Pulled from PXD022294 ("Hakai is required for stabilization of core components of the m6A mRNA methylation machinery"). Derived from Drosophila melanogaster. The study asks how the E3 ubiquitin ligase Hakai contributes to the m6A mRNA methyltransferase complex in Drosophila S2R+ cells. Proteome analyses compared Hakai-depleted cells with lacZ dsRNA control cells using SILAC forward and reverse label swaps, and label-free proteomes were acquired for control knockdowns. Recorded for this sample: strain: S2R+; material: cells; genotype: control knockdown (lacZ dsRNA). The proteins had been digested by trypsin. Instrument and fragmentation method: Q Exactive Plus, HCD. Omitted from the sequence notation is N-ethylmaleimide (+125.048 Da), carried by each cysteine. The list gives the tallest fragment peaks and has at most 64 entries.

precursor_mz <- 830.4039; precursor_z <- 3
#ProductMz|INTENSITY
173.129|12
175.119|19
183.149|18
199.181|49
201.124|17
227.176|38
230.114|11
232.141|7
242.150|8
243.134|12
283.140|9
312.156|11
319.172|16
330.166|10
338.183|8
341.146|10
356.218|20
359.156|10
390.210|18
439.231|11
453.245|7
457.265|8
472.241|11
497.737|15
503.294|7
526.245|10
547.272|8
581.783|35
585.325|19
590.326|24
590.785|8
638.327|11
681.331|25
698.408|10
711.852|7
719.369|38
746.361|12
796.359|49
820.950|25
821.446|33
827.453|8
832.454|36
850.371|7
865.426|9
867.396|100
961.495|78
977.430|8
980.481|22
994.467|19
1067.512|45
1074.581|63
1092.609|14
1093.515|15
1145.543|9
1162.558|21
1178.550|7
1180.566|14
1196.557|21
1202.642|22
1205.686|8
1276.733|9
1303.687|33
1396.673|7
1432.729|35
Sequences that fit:
1. QHIM[Oxidation]PLEEVSLESIADNQTYR (confidence 0.99)
Modifications: oxidation on M4 | Chemical formula: C106H169N29O38S | Precursor error: -0.2 ppm | Intensity explained: 44% | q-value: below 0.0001 | Protein: Pleckstrin homology domain-containing family F member 1 homolog (rush, O76902) | Location: 77-97
Fragment assignments:
* 173.13 = internal SL-CO
* 175.12 = y1
* 201.12 = internal SL
* 230.11 = internal QT
* 243.13 = internal LE
* 312.16 = b5++
* 330.17 = internal SLE
* 338.18 = y2
* 439.23 = y3
* 497.74 = b8++
* 526.25 = b4
* 547.27 = b9++
* 581.78 = b10-H2O++
* 590.79 = b10++
* 638.33 = b11-H2O++
* 681.33 = y5
* 711.85 = b12++
* 746.36 = b13-H2O++
* 796.36 = y6
* 850.37 = y7-NH3
* 865.43 = b7
* 867.40 = y7
* 980.48 = y8
* 994.47 = b8
* 1067.51 = y9
* 1162.56 = b10-H2O
* 1178.55 = y10-H2O
* 1180.57 = b10
* 1196.56 = y10
* 1396.67 = y12
Apparently also in the isolation window: GPQVALGNALTVVYQK/2 at m/z 829.47, with b3 283.14, b5 453.25, y10 1092.61, y11 1205.69, y12 1276.73